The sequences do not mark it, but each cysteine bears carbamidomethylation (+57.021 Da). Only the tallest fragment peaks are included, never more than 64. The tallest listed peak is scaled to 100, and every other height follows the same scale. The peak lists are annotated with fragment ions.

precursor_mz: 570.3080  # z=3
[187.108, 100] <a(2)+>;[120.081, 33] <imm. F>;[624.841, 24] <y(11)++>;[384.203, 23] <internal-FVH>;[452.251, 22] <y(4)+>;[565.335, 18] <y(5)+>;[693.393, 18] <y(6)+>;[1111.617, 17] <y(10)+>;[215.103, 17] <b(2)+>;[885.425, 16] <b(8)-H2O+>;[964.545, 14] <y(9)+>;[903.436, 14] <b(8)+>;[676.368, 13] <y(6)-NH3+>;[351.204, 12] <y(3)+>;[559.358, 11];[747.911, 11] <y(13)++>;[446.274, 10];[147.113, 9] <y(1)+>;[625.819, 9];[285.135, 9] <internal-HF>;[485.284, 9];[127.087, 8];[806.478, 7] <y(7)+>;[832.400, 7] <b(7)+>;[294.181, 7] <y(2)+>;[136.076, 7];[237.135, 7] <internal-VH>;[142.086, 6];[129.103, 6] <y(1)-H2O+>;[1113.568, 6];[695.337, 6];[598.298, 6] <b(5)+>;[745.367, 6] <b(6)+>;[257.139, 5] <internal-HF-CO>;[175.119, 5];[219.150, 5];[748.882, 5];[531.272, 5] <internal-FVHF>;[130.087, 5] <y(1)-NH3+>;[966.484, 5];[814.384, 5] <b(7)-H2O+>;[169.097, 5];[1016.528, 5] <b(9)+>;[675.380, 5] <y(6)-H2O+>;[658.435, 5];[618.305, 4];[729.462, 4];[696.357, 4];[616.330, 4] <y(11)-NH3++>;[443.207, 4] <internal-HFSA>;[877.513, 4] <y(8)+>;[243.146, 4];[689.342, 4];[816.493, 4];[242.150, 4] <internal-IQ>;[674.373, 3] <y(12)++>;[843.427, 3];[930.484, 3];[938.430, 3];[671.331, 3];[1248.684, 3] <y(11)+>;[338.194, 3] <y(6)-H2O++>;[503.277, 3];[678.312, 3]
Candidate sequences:
* DVFVHFSAIQITGFK (confident)
Modified residues: none
Calculated monoisotopic mass: 1707.8984 Da
Error: +2.2 ppm
Matched intensity: 77%
Protein: Cold shock-like protein (cspE, Q7N769)
Order not fixed by the main ion series: D1-V2

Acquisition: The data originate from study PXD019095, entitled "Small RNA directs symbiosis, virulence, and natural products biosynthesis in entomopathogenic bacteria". The sample under study is from Photorhabdus laumondii. Digestion was done with trypsin. Analysis was carried out on Q Exactive.